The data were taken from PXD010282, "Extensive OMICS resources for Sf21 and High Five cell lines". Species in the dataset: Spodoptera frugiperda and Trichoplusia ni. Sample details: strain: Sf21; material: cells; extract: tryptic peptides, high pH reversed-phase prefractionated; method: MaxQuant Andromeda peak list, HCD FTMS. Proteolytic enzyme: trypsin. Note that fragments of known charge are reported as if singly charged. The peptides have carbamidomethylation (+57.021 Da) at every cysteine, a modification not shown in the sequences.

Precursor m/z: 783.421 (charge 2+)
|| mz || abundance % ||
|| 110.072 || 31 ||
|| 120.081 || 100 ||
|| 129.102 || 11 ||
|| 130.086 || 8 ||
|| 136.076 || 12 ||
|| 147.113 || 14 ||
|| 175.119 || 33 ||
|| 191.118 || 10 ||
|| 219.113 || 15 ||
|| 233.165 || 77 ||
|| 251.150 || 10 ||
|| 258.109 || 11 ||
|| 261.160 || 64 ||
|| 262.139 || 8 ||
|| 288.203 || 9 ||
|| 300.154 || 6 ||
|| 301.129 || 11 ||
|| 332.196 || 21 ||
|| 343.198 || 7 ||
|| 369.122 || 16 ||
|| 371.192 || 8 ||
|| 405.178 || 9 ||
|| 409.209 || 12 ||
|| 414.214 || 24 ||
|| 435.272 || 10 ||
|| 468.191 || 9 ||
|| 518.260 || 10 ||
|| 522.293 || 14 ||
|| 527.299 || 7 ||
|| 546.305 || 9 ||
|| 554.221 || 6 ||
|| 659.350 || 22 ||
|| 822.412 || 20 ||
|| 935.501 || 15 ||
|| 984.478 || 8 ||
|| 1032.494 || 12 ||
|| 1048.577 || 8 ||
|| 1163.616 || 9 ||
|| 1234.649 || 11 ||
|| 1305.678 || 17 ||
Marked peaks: 110.072 imm(H), 120.081 imm(F), 129.102 y1-H2O, 130.086 y1-NH3, 136.076 imm(Y), 147.113 y1, 191.118 internal FA-CO, 219.113 internal FA, 233.165 a2, 251.150 internal HL, 258.109 internal AAD, 261.160 b2, 262.139 y2, 300.154 internal ADI, 301.129 internal YH, 332.196 b3, 371.192 internal AADI, 405.178 internal FAAD, 409.209 y3, 414.214 internal IYH, 518.260 b5, 522.293 y4, 527.299 internal IIYH, 659.350 y5, 822.412 y6, 935.501 y7, 1048.577 y8, 1163.616 y9, 1234.649 y10, 1305.678 y11
Peptide: IFAADIIYHLFDK
Match probability: 99%
Chemical formula: C77H112N16O19 | Theoretical neutral mass: 1564.8290 Da | Explained intensity: 83% | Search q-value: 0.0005 | Precursor neutral mass: 1564.827 Da | Order not shown by the fragments: I1-F2